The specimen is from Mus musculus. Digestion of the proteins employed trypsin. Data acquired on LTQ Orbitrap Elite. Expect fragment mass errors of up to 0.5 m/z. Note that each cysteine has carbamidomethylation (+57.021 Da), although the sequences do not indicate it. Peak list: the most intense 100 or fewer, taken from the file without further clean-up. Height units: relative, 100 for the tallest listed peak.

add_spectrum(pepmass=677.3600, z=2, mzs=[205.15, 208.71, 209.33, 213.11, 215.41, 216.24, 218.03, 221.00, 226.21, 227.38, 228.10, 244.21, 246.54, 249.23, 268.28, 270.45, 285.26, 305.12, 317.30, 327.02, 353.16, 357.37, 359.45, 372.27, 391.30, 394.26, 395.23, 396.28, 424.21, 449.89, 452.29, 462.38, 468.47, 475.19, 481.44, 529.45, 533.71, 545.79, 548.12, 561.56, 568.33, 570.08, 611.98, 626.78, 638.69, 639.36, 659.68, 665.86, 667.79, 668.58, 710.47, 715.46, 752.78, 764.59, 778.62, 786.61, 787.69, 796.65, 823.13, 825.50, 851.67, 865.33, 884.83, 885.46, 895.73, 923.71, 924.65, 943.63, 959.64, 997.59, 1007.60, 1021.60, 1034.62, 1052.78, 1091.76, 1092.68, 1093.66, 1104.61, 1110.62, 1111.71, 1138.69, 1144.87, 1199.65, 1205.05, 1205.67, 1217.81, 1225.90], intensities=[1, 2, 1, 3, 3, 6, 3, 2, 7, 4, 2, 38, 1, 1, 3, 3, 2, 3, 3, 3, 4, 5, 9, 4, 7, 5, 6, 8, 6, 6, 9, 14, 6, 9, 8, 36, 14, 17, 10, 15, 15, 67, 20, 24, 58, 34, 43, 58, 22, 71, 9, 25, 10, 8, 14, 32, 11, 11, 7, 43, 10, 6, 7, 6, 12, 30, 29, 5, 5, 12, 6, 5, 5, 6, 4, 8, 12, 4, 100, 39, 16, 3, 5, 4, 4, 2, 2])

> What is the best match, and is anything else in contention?
SKSQHAADTALPK (99%)

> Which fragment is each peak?
b2 (216.24); y2-H2O (226.21); y2 (244.21); b3-H2O (285.26); y3 (357.37); y9 2+ (462.38); y5 (529.45); b5 (568.33); y11 2+ (570.08); b6 (639.36); precursor-H2O 2+ (668.58); b7 (710.47); y7 (715.46); y8 (786.61); y8 isotope (787.69); b8 (825.50); y9 (923.71); b10 (997.59); y10-NH3 (1034.62); b11-H2O (1092.68); b11-NH3 (1093.66); b11 (1110.62); b11 isotope (1111.71); y11 (1138.69)

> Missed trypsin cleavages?
It contains 1, located after K2.